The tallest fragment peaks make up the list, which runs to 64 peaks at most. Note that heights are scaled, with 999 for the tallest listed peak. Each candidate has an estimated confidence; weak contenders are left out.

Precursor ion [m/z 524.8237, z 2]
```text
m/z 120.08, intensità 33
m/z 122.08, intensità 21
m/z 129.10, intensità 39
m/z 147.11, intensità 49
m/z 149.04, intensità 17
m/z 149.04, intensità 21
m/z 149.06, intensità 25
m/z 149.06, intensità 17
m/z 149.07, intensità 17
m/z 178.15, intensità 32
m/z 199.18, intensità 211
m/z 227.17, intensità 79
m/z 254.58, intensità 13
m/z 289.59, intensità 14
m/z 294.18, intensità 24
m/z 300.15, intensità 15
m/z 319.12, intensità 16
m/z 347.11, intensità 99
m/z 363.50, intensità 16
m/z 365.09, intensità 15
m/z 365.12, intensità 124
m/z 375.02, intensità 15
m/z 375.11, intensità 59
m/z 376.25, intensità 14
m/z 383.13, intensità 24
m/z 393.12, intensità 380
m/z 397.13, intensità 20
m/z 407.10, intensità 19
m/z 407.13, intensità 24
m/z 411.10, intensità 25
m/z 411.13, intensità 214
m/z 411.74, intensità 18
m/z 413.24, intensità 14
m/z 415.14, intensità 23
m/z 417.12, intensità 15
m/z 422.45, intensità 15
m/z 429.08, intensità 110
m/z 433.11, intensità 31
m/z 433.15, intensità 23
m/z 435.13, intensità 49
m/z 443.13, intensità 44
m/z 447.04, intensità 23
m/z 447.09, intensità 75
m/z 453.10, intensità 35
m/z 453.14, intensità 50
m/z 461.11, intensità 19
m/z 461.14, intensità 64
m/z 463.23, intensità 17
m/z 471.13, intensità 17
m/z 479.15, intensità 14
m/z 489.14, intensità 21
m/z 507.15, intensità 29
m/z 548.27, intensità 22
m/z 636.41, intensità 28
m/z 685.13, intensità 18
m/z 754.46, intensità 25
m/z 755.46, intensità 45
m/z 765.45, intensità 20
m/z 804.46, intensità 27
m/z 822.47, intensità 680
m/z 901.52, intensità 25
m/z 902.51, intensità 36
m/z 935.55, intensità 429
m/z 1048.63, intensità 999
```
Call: ILGELFTKK [99%]
PTMs: none; Chemical formula: C50H85N11O13; Calculated mass: 1047.6328 Da; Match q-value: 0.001; Order not fixed by the main ion series: L5-F6, T7-K8
Assignments:
mz,ion
120.08,Imm-F
129.10,y1-H2O
147.11,y1
199.18,a2
227.17,b2
300.15,LGE internal
376.25,y3
411.74,y7 2+
413.24,b4
636.41,y5
765.45,y6
804.46,y7-H2O
822.47,y7
935.55,y8
1048.63,parent

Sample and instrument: The sample derives from Homo sapiens. Sample details: strain: Jurkat; material: cells; health: T-cell acute lymphoblastic leukemia; treatment: lysis with sodium deoxycholate; dose: 0.25% (w/v); extract: HLA class I immunoprecipitation (W6/32); fraction: pooled even fractions. Protease: none. Instrument used: Orbitrap Fusion Lumos.